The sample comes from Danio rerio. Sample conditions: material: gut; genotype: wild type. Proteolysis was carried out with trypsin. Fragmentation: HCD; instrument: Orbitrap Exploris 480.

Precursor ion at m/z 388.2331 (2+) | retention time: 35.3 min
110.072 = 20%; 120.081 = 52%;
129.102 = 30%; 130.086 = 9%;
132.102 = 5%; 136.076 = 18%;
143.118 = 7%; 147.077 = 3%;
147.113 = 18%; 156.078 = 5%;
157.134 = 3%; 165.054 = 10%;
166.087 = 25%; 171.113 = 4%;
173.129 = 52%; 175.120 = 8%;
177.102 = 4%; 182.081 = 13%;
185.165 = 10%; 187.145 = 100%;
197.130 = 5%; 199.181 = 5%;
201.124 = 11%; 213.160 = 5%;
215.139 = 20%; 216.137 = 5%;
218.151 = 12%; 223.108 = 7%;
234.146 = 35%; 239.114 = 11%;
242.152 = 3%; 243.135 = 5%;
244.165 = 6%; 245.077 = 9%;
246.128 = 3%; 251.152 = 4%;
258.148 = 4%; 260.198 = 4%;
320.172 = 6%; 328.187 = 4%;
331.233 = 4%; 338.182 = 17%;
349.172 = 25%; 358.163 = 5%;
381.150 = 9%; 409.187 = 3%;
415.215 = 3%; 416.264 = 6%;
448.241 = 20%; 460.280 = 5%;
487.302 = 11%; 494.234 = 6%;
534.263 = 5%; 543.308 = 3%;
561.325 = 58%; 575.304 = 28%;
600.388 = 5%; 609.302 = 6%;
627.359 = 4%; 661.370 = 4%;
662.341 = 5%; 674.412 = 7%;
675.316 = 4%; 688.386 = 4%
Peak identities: 147.113 y1, 234.146 y2, 349.172 y3, 448.241 y4, 561.325 y5, 674.412 y6, 215.139 b2, 129.102 y1-H2O, 130.086 y1-NH3, 216.137 y2-H2O, 197.130 b2-H2O, 187.145 a2, 328.187 int. LVD
Leading candidate: TLLVDSK
Assignment confidence: very likely, 95%
PTMs: none | Monoisotopic mass: 774.4487 Da | Mass error: +3.8 ppm | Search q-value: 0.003 | Protein: NPC intracellular cholesterol transporter 1 isoform X1 (npc1, A0A2R8Q2J0) | Protein's organism: Danio rerio